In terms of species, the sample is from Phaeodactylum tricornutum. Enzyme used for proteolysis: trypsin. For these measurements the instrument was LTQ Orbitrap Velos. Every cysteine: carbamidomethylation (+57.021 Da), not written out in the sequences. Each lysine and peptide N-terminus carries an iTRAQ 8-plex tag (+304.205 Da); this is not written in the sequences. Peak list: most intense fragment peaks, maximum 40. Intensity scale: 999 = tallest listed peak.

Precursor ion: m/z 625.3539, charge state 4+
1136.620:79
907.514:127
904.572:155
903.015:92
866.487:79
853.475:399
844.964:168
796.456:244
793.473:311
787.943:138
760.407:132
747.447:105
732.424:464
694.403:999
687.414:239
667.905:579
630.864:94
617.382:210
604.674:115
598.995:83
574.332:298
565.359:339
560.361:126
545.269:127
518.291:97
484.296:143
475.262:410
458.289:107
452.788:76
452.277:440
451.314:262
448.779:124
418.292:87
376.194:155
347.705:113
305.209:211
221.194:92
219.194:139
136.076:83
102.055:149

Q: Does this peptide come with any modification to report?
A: No.

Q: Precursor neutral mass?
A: Mass (neutral) 2497.386 Da, computed as (m/z − 1.00728) × 4.

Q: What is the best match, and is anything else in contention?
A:
- FLEVNQETNKLVVSNR [fairly high, 90%]

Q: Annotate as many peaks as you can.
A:
102.055 immonium E
376.194 y3
452.277 b1
475.262 y4
560.361 y7++
565.359 b2
574.332 y5
617.382 y8++
667.905 y9++
687.414 y6
694.403 b3
732.424 y10++
787.943 y11-NH3++
793.473 b4
796.456 y11++
844.964 y12-NH3++
853.475 y12++
903.015 y13++
907.514 b5

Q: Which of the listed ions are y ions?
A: y3, y4, y5, y6, y7, y8, y9, y10, y11, y12 and y13.

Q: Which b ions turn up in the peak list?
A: b1, b2, b3, b4 and b5.